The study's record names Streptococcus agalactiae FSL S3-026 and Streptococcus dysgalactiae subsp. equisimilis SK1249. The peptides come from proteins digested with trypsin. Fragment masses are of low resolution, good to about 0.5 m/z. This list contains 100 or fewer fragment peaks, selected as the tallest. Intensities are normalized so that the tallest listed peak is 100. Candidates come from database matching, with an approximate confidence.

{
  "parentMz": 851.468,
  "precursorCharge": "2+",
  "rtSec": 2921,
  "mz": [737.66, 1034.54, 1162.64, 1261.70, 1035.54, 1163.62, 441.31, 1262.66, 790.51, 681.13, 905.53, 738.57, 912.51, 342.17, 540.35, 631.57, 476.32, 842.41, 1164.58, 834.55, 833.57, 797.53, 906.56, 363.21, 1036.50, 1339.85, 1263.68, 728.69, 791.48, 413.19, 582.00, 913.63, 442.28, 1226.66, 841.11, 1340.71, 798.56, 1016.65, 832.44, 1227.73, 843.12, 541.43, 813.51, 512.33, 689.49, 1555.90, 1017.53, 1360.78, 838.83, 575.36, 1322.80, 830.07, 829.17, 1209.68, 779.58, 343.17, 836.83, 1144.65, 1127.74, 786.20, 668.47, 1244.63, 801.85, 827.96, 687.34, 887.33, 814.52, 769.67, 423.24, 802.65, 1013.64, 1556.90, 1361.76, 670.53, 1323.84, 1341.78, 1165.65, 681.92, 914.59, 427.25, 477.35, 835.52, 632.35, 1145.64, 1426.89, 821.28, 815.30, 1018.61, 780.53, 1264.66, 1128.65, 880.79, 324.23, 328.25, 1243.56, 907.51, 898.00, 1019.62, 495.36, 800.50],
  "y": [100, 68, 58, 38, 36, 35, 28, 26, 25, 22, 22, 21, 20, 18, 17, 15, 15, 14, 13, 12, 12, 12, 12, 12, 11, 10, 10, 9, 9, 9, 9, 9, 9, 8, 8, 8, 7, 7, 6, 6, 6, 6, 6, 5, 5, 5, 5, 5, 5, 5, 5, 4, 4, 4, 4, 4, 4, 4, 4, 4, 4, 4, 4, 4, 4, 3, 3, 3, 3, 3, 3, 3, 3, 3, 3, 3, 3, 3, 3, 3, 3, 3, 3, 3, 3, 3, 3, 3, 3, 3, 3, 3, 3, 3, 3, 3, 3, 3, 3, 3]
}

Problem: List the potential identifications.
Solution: VELVVKEDTNVLSEK (confident, 99%)

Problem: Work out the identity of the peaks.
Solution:
mz,ion
324.23,b3-H2O
342.17,b3
363.21,y3
423.24,b4-H2O
441.31,b4
442.28,b4 isotope
476.32,y4
477.35,y4 isotope
512.33,a5
540.35,b5
541.43,b5 isotope
575.36,y5
582.00,y10++
631.57,y11++
668.47,b6
681.13,y12++
689.49,y6
728.69,y13-H2O++
737.66,y13++
779.58,b7-H2O
790.51,y7
791.48,y7 isotope
797.53,b7
798.56,b7 isotope
842.41,precursor-H2O++
905.53,y8
906.56,y8 isotope
912.51,b8
913.63,b8 isotope
1013.64,b9
1034.54,y9
1035.54,y9 isotope
1127.74,b10
1128.65,b10 isotope
1144.65,y10-H2O
1162.64,y10
1163.62,y10 isotope
1209.68,b11-NH3
1226.66,b11
1227.73,b11 isotope
1244.63,y11-NH3
1261.70,y11
1262.66,y11 isotope
1322.80,b12-NH3
1323.84,b12-NH3 isotope
1339.85,b12
1340.71,b12 isotope
1360.78,y12
1361.76,y12 isotope
1426.89,b13
1555.90,b14
1556.90,b14 isotope

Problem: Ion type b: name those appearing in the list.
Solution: b3, b4, b5, b6, b7, b8, b9, b10, b11, b12, b13 and b14.

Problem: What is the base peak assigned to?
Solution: The identity of the m/z 737.66 peak is y13++: the last 13 residues (LVVKEDTNVLSEK), charge 2+.